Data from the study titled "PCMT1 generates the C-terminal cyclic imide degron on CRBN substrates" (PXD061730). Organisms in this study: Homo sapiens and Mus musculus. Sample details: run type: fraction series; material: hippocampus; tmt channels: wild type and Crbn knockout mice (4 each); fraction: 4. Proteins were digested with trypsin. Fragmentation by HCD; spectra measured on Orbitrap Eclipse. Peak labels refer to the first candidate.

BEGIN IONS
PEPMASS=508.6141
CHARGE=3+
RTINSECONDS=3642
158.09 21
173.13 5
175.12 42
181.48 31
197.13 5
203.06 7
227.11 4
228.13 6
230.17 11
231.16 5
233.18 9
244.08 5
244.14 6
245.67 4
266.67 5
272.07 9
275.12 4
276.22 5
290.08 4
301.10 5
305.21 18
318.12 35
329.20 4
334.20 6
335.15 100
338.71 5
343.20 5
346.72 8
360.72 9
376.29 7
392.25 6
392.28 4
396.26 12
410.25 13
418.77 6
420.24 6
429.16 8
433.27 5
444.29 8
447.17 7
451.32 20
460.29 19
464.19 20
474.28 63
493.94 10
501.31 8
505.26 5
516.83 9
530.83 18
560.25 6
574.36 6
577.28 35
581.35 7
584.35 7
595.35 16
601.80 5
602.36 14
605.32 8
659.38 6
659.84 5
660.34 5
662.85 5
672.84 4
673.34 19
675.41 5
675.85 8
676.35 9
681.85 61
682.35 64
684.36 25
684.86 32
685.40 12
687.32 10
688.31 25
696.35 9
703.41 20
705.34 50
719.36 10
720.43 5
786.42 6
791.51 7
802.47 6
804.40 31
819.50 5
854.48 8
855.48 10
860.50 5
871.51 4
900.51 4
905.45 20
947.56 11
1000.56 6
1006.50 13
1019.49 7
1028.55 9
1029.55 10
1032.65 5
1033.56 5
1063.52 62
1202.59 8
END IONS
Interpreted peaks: 158.09 is y1-NH3 | 175.12 is y1 | 228.13 is internal VQ | 231.16 is b1^2+ | 272.07 is internal EC[Carbamidomethyl]-H2O | 290.08 is internal EC[Carbamidomethyl] | 305.21 is whole tag | 318.12 is y2-NH3 | 335.15 is y2 | 360.72 is b4^2+ | 410.25 is b5^2+ | 447.17 is y3-NH3 | 464.19 is y3 | 474.28 is b6^2+ | 501.31 is b2-NH3 | 530.83 is b7^2+ | 560.25 is y4-NH3 | 577.28 is y4 | 595.35 is b8^2+ | 602.36 is b3-NH3 | 687.32 is y5-H2O | 688.31 is y5-NH3 | 703.41 is b4-NH3 | 705.34 is y5 | 720.43 is b4 | 791.51 is a5 | 802.47 is b5-NH3 | 804.40 is y6 | 819.50 is b5 | 905.45 is y7 | 947.56 is b6 | 1006.50 is y8 | 1063.52 is y9
Potential peptides:
* [TMTpro]-RGTTVQLEC[Carbamidomethyl]R - 99%
Share of listed intensity explained: 52%
Bonds covered: 9 of 9
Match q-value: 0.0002
Measured neutral mass: 1522.820 Da
Stretches of unproven order: none